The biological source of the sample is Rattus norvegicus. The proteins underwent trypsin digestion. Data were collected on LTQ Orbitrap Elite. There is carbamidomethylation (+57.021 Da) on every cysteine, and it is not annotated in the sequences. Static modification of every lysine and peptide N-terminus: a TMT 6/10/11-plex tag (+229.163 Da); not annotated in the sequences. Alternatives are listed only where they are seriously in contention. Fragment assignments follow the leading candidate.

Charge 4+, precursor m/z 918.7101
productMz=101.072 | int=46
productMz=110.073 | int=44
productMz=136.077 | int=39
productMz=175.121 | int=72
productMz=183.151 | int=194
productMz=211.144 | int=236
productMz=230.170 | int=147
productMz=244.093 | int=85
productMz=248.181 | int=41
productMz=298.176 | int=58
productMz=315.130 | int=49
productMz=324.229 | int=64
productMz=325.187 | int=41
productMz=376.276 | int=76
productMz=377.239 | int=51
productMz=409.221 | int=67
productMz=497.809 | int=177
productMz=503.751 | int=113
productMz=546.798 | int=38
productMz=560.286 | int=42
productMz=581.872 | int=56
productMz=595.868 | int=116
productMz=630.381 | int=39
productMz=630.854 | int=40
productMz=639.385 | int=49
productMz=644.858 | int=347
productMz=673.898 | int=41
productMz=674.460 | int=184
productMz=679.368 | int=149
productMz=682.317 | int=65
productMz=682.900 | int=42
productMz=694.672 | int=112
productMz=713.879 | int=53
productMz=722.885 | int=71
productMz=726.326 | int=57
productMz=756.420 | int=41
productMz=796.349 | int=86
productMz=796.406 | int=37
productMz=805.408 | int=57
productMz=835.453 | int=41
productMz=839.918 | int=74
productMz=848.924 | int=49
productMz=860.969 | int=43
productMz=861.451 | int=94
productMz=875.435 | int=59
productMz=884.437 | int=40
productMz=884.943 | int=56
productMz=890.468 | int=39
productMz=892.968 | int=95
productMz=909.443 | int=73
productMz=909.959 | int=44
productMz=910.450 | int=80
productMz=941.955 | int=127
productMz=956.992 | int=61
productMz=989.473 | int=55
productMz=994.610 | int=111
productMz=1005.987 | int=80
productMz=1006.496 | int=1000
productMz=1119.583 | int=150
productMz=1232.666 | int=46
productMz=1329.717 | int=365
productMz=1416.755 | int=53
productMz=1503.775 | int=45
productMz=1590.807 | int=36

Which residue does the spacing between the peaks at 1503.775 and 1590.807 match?
That is a gap of 87.032, so it matches serine (S) (residue mass 87.032).

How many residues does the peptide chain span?
31 residues long.

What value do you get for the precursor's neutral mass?
Mass (neutral) 3670.811 Da, computed as (m/z − 1.00728) × 4.

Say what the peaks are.
175.121 y1 | 409.221 y3 | 682.317 y6 | 909.443 y8 | 1006.496 y9 | 503.751 y9 2+ | 1119.583 y10 | 1232.666 y11 | 1329.717 y12 | 1416.755 y13 | 1503.775 y14 | 1590.807 y15 | 674.460 b2 | 546.798 b6 2+ | 644.858 b8 2+ | 805.408 b11 2+ | 848.924 b12 2+ | 884.437 b13 2+ | 941.955 b14 2+ | 1005.987 b15 2+ | 989.473 y9-NH3 | 994.610 b6-H3PO4 | 497.809 b6-H3PO4 2+ | 595.868 b8-H3PO4 2+ | 639.385 b9-H3PO4 2+ | 679.368 b9-H2O 2+ | 682.900 b10-H3PO4 2+ | 722.885 b10-H2O 2+ | 756.420 b11-H3PO4 2+ | 796.406 b11-H2O 2+ | 839.918 b12-H2O 2+ | 835.453 b13-H3PO4 2+ | 875.435 b13-H2O 2+ | 892.968 b14-H3PO4 2+ | 956.992 b15-H3PO4 2+ | 183.151 PL-CO internal | 211.144 PL internal | 244.093 DQ internal | 298.176 SPL internal | 315.130 ADQ internal | 324.229 PLL internal | 325.187 PLN internal | 101.072 imm Q | 230.170 tag ion | 884.943 b13 2+ isotope | 910.450 y8 isotope

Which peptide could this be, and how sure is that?
SKPPGS[+79.9663]PVSSM[+15.9949]SADQASSSPLLPLNSGEFSR, firm

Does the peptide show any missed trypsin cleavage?
Zero missed sites.

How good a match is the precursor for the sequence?
Error +4.3 ppm vs. calculated m/z 918.7062.

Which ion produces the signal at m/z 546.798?
Ion b6 2+ is the peak at m/z 546.798: the first 6 residues (SKPPGS), charge 2+.

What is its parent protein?
Tether containing UBX domain for GLUT4 (Aspscr1, A6HLH6), residues 188 to 218.